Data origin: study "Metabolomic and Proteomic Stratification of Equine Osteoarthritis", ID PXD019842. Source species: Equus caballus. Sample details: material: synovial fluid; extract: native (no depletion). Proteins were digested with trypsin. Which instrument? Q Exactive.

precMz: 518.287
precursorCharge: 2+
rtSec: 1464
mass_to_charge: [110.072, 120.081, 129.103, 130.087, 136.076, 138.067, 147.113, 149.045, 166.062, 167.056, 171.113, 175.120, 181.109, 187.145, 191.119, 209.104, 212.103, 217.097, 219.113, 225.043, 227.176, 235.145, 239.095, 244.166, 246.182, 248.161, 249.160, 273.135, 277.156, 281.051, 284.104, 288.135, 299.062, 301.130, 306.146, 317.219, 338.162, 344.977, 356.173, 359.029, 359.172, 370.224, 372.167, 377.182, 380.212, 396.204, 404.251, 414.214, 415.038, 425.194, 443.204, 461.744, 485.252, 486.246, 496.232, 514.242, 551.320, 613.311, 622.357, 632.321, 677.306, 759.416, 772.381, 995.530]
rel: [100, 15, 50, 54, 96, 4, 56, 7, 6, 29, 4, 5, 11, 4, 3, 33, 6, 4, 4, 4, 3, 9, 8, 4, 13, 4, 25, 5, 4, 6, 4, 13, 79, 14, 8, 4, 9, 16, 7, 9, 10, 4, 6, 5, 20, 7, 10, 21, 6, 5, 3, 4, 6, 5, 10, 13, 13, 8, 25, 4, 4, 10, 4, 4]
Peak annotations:
H immonium: 110.072
Y immonium: 136.076
y1: 147.113
y1-NH3: 130.087
y1-H2O: 129.103
int HA: 209.104
a2: 249.160
y6: 622.357
b3: 414.214
y7++: 380.212
F immonium: 120.081
int YH: 301.130
int AFS-H2O: 288.135
y5: 551.320
y2: 246.182
int HA-CO: 181.109
y7: 759.416
y4: 404.251
int AFS: 306.146
b3-H2O: 396.204
int HAF: 356.173
b4: 485.252
int YHA: 372.167
int AFSA: 377.182
int YH-CO: 273.135
y8++: 461.744
y3: 317.219
b2: 277.156
int AF: 219.113
b5: 632.321
int AV: 171.113
b7-H2O: 772.381
int HAFS: 443.204
int AF-CO: 191.119
Putative peptide: LYHAFSAVK
Probability: 99%
Modified residues: none
Chemical formula: C50H74N12O12
Explained intensity: 70%
Taxon: Equus caballus
Observed mass: 1034.559 Da